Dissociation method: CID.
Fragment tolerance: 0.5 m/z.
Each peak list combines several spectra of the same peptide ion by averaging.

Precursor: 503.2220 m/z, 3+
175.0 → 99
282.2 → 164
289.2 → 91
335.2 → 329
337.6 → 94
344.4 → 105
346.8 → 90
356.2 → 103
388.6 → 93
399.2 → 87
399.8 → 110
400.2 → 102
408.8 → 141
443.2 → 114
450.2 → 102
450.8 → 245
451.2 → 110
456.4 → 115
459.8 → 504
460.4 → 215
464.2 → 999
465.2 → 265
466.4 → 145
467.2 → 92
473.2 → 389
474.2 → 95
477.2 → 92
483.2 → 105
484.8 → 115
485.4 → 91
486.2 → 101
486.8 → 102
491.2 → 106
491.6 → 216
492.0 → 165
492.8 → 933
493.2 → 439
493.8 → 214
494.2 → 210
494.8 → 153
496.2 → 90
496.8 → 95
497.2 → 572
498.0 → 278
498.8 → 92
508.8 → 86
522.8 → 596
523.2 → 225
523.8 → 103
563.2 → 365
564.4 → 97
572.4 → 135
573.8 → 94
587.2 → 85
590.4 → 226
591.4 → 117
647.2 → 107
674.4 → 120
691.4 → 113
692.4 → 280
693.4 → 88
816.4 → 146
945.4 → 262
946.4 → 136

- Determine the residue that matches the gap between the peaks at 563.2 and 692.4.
  Difference 129.2, in line with glutamate (E) (residue mass 129.0).

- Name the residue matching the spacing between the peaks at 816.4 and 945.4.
  The residue mass of glutamate (E) is 129.0, which matches the gap of 129.0.

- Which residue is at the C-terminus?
  The residue is arginine (R).

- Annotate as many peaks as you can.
  y2 +C(cam)R	335.2
y3 +E	464.2
y4 +V	563.2
y4 2+	282.2
y5 +E	692.4
y5 2+	346.8
y7 2+ +PE	459.8
b6 2+	344.4
b7 +E	816.4
b7 2+	408.8
b8 +E	945.4
b8 2+	473.2
b9 2+ +V	522.8
b10 2+ +E	587.2
b4-NH3	486.2
parent-H2O 3+	497.2
y3 isotope	465.2
y5 isotope	693.4
b8 isotope	946.4

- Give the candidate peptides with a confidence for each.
  ITC(cam)QSPEEVEC(cam)R 0.99

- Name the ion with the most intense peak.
  Ion: y3. m/z: 464.2. Corresponds to the last 3 residues (ECR), charge 1+.

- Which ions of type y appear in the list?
  y2, y3, y4, y5 and y7.

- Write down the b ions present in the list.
  b6, b7, b8, b9 and b10.